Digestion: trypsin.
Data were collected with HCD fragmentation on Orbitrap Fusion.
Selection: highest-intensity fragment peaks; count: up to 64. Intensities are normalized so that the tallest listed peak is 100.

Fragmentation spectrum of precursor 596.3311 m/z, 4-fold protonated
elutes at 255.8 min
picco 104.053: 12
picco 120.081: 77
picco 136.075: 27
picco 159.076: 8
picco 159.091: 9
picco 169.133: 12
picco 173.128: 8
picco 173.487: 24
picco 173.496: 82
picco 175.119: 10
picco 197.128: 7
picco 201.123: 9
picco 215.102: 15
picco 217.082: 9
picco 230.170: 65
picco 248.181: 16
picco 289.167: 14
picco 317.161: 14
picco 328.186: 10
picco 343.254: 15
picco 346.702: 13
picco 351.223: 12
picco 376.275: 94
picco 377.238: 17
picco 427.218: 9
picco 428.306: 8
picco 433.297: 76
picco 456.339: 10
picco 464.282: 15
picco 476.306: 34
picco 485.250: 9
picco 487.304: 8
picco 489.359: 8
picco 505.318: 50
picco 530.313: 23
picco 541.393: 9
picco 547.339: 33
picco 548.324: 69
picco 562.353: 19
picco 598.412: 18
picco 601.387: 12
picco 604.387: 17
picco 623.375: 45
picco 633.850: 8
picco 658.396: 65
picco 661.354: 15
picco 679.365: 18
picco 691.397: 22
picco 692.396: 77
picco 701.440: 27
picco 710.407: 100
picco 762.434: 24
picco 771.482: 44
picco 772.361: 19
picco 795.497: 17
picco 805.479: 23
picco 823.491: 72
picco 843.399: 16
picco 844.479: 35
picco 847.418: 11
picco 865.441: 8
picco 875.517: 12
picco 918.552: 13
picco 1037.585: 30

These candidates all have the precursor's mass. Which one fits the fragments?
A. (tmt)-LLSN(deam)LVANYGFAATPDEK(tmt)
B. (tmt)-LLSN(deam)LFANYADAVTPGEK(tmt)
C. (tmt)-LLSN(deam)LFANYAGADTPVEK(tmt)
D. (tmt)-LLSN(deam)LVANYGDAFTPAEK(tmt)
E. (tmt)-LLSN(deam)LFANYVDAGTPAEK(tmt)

(C)
b and y ions with a match: 6 for A, 7 for B, 10 for C, 6 for D and 7 for E.

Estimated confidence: firm
Ions assigned: y1 +K(tmt) at 376.28, y2 +E at 505.32, y3 +V at 604.39, y4 +P at 701.44, y4²⁺ at 351.22, b1 +(tmt)-L at 343.25, b2 +L at 456.34, b4 +SN(deam) at 658.40, b5 +L at 771.48, b6 +F at 918.55, y2-H2O at 487.30, int TPVE at 427.22, imm. F at 120.08, imm. Y at 136.08, cleaved tag at 230.17